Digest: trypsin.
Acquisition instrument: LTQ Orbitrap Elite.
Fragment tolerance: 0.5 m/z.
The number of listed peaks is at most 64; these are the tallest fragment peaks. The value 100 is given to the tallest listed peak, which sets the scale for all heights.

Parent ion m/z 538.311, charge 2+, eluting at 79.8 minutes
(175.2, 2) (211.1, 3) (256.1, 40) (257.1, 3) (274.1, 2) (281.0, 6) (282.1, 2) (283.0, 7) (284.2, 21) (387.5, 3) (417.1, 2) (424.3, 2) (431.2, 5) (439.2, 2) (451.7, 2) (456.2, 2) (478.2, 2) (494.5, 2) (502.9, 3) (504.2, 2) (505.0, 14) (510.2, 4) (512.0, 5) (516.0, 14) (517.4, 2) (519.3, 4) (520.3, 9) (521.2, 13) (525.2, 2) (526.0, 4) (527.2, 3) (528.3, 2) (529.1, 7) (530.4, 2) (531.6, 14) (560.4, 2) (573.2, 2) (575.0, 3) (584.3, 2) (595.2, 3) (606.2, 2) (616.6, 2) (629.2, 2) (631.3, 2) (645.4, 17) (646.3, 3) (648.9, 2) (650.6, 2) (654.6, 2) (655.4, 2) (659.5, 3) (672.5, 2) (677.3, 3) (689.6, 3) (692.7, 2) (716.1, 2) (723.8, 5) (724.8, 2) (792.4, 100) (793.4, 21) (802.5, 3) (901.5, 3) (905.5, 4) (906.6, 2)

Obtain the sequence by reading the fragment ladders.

Precursor record: m/z 538.311 | charge 2+ | neutral mass 1074.607 Da.

y series read C-terminus first; origin at water plus a proton (19.018):
y1 175.2: +156.2 = R
y2 274.1: +98.9 = V
y? 645.4: +371.3 = a gap (residues unknown)
y? 792.4: +147.0 = F
y? 905.5: +113.1 = L/I
Remainder from the last y ion to MH+: 170.1 = L/I with the terminal +57.02

The b-ion series, read from the N-terminus, with a start of 1.007 (one proton):
b2 284.2: +283.2 = tentatively P + W, order unknown
b3 431.2: +147.0 = F
b4 560.4: +129.2 = E
b6 802.5: +242.1 = tentatively E + L/I, or K/Q + N, order unknown
b7 901.5: +99.0 = V
The whole peptide (MH+ - H2O) lies 156.1 above the last b ion, matching R

Partial sequence: [Carbamidomethyl]-LLFE<gap 242.1>VR. Mass does not tell L from I, so L stands for either.

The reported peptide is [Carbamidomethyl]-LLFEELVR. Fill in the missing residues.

242.1 Da is EL, whose residues add up to 242.127.
Its calculated mass is 1074.607 Da, and the precursor gives 1074.607.

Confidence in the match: strong, 85%
Marked peaks:
m/z 175.2: y1
m/z 256.1: a2 or y2-18
m/z 274.1: y2
m/z 284.2: b2
m/z 431.2: b3
m/z 560.4: b4
m/z 645.4: y5
m/z 646.3: y5 13C
m/z 792.4: y6
m/z 793.4: y6 13C
m/z 802.5: b6
m/z 901.5: b7
m/z 905.5: y7
m/z 906.6: y7 13C